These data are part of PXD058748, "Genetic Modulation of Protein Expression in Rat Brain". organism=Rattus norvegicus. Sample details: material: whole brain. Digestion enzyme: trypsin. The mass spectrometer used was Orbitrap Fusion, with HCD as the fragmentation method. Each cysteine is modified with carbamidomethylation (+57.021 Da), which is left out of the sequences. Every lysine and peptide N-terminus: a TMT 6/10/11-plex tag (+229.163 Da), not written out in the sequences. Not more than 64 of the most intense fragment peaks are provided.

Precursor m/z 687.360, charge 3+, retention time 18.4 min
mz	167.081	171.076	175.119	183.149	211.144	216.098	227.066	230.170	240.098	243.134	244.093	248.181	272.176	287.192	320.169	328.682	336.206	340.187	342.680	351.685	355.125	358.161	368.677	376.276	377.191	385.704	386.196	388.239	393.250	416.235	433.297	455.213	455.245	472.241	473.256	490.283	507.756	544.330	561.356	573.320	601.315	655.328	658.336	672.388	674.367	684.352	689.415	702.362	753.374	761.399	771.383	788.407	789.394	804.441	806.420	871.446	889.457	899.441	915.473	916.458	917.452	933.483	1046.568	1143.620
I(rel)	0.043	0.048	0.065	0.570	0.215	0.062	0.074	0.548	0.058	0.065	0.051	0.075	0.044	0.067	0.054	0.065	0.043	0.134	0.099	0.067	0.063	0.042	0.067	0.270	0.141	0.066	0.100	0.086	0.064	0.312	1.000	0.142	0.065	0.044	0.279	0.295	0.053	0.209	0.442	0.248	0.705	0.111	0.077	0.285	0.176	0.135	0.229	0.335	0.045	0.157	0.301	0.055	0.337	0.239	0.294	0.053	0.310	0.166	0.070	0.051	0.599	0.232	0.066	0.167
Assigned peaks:
- 183.149: internal PL-CO
- 211.144: internal PL
- 216.098: internal SQ
- 230.170: cleaved tag
- 243.134: internal LE
- 244.093: internal DQ
- 287.192: b1
- 340.187: internal PLE
- 358.161: internal LED
- 376.276: y1
- 388.239: a2
- 416.235: b2
- 433.297: y2
- 455.213: internal PLED
- 455.245: b3-H2O
- 473.256: b3
- 544.330: y3-NH3
- 561.356: y3
- 573.320: a4
- 601.315: b4
- 672.388: y4-NH3
- 674.367: a5
- 684.352: b5-H2O
- 689.415: y4
- 702.362: b5
- 761.399: a6
- 771.383: b6-H2O
- 789.394: b6
- 804.441: y5
- 889.457: a7
- 899.441: b7-H2O
- 915.473: y6-H2O
- 916.458: y6-NH3
- 917.452: b7
- 933.483: y6
- 1046.568: y7
- 1143.620: y8
Top candidate: GEGQTSQPLEDQQGK
Match probability: 0.99
Cleavages seen: 14 of 14
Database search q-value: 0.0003